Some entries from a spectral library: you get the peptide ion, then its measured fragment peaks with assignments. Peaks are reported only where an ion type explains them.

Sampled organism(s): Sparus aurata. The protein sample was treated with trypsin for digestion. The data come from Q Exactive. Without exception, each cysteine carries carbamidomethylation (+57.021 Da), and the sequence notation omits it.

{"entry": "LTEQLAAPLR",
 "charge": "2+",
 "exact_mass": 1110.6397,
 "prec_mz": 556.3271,
 "peaks": [[84.044, 30, "E-H2O immonium"], [86.096, 100, "L/I immonium"], [101.071, 49, "Q immonium"], [102.055, 18, "E immonium"], [112.087, 3, "R-NH3 immonium"], [175.118, 23, "y(1)"], [187.143, 23, "a(2)"], [197.127, 25, "b(2)-H2O"], [215.138, 20, "b(2)"], [326.168, 8, "b(3)-H2O"], [359.152, 6, "internal TEQ"], [368.226, 11, "y(3)-NH3"], [385.253, 22, "y(3)"], [454.227, 4, "b(4)-H2O"], [456.290, 27, "y(4)"], [472.236, 5, "b(4)"], [527.326, 61, "y(5)"], [640.409, 36, "y(6)"], [751.439, 6, "y(7)-NH3"], [768.466, 24, "y(7)"], [897.508, 20, "y(8)"], [998.558, 6, "y(9)"]]}
Chance of being right: 99%

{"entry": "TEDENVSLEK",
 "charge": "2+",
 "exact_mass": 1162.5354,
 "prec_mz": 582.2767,
 "peaks": [[84.045, 43, "E-H2O immonium"], [84.081, 51, "K-NH3 immonium"], [86.097, 47, "L/I immonium"], [87.055, 8, "N immonium"], [88.039, 6, "D immonium"], [102.055, 37, "E immonium"], [129.102, 39, "y(1)-H2O"], [130.086, 24, "y(1)-NH3"], [147.112, 47, "y(1)"], [203.101, 100, "a(2)"], [213.086, 6, "b(2)-H2O"], [231.096, 43, "b(2)"], [258.143, 12, "y(2)-H2O"], [276.152, 9, "y(2)"], [328.112, 6, "b(3)-H2O"], [343.159, 14, "internal ENV"], [346.123, 10, "b(3)"], [359.118, 13, "internal DEN"], [389.238, 8, "y(3)"], [458.186, 7, "internal DENV"], [476.269, 30, "y(4)"], [575.337, 8, "y(5)"], [689.378, 14, "y(6)"], [818.418, 11, "y(7)"], [933.446, 53, "y(8)"]]}
Chance of being right: 99%

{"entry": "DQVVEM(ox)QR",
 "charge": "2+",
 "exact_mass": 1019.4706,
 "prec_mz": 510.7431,
 "peaks": [[72.082, 97, "V immonium"], [84.045, 25, "E-H2O immonium"], [88.040, 18, "a(1)"], [101.072, 21, "Q immonium"], [102.056, 18, "E immonium"], [175.120, 15, "y(1)"], [216.098, 12, "a(2)"], [226.083, 16, "b(2)-H2O"], [227.067, 18, "b(2)-NH3"], [244.093, 100, "b(2)"], [303.176, 5, "y(2)"], [339.666, 6, "y(5) 2+"], [343.162, 12, "b(3)"], [386.213, 8, "y(3)-CH4SO"], [450.215, 6, "y(3)"], [515.259, 13, "y(4)-CH4SO"], [579.256, 13, "y(4)"], [614.327, 25, "y(5)-CH4SO"], [678.326, 29, "y(5)"], [713.395, 27, "y(6)-CH4SO"], [777.394, 19, "y(6)"]]}
Chance of being right: 99%

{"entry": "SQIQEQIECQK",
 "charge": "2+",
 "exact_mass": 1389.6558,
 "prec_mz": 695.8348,
 "peaks": [[101.071, 9, "Q immonium"], [102.055, 4, "E immonium"], [129.102, 16, "y(1)-H2O"], [130.086, 9, "y(1)-NH3"], [133.043, 6, "C(cam) immonium"], [147.112, 14, "y(1)"], [188.102, 3, "a(2)"], [198.087, 5, "b(2)-H2O"], [199.070, 12, "b(2)-NH3"], [214.154, 3, "internal QI-CO"], [216.097, 100, "b(2)"], [225.123, 4, "internal IE-H2O"], [242.149, 8, "internal QI"], [243.133, 3, "internal IE"], [258.107, 6, "internal QE"], [258.144, 7, "y(2)-NH3"], [275.170, 4, "y(2)"], [290.080, 2, "internal EC"], [312.155, 3, "b(3)-NH3"], [329.180, 10, "b(3)"], [353.180, 4, "internal IQE-H2O"], [368.154, 2, "internal QEQ-H2O"], [371.192, 4, "internal IQE"], [386.166, 2, "internal QEQ"], [435.200, 20, "y(3)"], [440.211, 3, "b(4)-NH3"], [499.249, 3, "internal QIQE"], [522.742, 4, "y(8)-H2O 2+"], [546.231, 6, "y(4)-H2O"], [564.242, 20, "y(4)"], [586.280, 3, "b(5)"], [643.313, 3, "y(10)-H2O 2+"], [677.327, 13, "y(5)"], [787.367, 3, "y(6)-H2O"], [788.357, 7, "y(6)-NH3"], [805.382, 10, "y(6)"], [916.408, 6, "y(7)-H2O"], [934.425, 18, "y(7)"], [1045.461, 17, "y(8)-NH3"], [1062.484, 12, "y(8)"], [1175.566, 13, "y(9)"]]}
Chance of being right: 99%

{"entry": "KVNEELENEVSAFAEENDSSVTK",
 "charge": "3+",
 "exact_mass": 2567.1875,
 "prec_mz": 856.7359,
 "peaks": [[191.116, 23, "internal AF-CO"], [201.086, 10, "internal AE"], [201.122, 13, "internal VT"], [211.143, 9, "b(2)-NH3"], [215.138, 9, "internal EL-CO"], [216.096, 11, "internal NE-CO"], [219.112, 23, "internal AF"], [226.081, 19, "internal NE-H2O"], [229.117, 9, "internal EV"], [243.132, 10, "internal EL"], [244.092, 33, "internal NE"], [248.159, 39, "y(2)"], [258.143, 9, "internal VSA"], [306.142, 9, "internal SAF"], [325.184, 24, "b(3)-NH3"], [343.159, 11, "internal VNE"], [348.152, 8, "internal FAE"], [355.123, 13, "internal NEE-H2O"], [373.133, 20, "internal NEE"], [434.259, 19, "y(4)"], [471.255, 8, "b(4)"], [472.202, 8, "internal VNEE"], [486.217, 8, "internal NEEL"], [521.291, 39, "y(5)"], [543.255, 24, "b(9) 2+"], [592.787, 8, "b(10) 2+"], [593.292, 9, "b(10) 2+ isotope"], [600.297, 18, "b(5)"], [627.302, 10, "b(11)-H2O 2+"], [627.802, 13, "b(11)-H2O 2+ isotope"], [636.314, 23, "y(6)"], [662.820, 10, "b(12)-H2O 2+"], [663.313, 9, "b(12)-NH3 2+"], [713.378, 31, "b(6)"], [750.357, 43, "y(7)"], [842.421, 50, "b(7)"], [879.401, 54, "y(8)"], [956.465, 30, "b(8)"], [990.435, 17, "y(9)-H2O"], [1008.442, 79, "y(9)"], [1062.464, 8, "y(10)-NH3"], [1068.487, 15, "b(9)-NH3"], [1079.478, 100, "y(10)"], [1085.506, 90, "b(9)"], [1184.574, 21, "b(10)"], [1209.530, 12, "y(11)-NH3"], [1226.543, 56, "y(11)"], [1253.594, 14, "b(11)-H2O"], [1271.600, 11, "b(11)"], [1297.585, 21, "y(12)"], [1342.643, 30, "b(12)"], [1384.614, 42, "y(13)"]]}
Chance of being right: 99%

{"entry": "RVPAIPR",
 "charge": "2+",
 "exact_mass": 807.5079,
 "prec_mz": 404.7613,
 "peaks": [[70.066, 100, "P immonium"], [72.081, 31, "V immonium"], [86.097, 60, "L/I immonium"], [112.087, 15, "R-NH3 immonium"], [157.108, 12, "y(1)-H2O"], [158.092, 5, "y(1)-NH3"], [175.118, 32, "y(1)"], [228.181, 7, "a(2)"], [239.149, 4, "b(2)-NH3"], [255.144, 24, "y(2)-NH3"], [256.176, 4, "b(2)"], [272.170, 6, "y(2)"], [277.175, 7, "y(5) 2+"], [368.227, 3, "y(3)-NH3"], [385.254, 34, "y(3)"], [396.246, 17, "p-NH3 2+"], [424.264, 9, "b(4)"], [456.292, 2, "y(4)"], [509.354, 10, "a(5)"], [537.348, 15, "b(5)"], [553.343, 23, "y(5)"], [652.411, 8, "y(6)"]]}
Chance of being right: 99%